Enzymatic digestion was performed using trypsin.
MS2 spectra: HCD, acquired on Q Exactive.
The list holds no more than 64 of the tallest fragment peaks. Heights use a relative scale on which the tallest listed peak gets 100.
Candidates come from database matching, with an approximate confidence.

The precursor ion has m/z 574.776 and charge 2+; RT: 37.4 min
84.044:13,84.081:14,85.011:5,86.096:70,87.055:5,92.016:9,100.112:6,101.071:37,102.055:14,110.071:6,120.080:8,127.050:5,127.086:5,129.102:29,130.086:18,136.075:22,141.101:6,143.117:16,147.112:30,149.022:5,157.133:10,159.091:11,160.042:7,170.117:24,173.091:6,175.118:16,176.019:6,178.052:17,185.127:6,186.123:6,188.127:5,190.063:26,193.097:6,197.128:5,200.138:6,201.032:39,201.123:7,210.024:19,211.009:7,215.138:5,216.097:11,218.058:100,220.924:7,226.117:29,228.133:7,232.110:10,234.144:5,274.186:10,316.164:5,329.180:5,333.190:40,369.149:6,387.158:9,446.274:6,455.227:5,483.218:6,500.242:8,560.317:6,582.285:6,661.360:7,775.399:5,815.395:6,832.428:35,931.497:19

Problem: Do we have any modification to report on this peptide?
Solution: Modified: yes (carbamidomethylation on C2).

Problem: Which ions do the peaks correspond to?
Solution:
147.112	y1
333.190	y2
446.274	y3
560.317	y4
661.360	y5
775.399	y6
832.428	y7
931.497	y8
218.058	b2
129.102	y1-H2O
130.086	y1-NH3
316.164	y2-NH3
815.395	y7-NH3
190.063	a2
200.138	internal-NI-CO
216.097	internal-NT
228.133	internal-NI
329.180	internal-TNI
387.158	internal-GNTN
84.081	Imm-K-NH3
86.096	Imm-L/I
87.055	Imm-N
159.091	Imm-W

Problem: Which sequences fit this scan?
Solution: GC(cam)VGNTNIWK, 0.99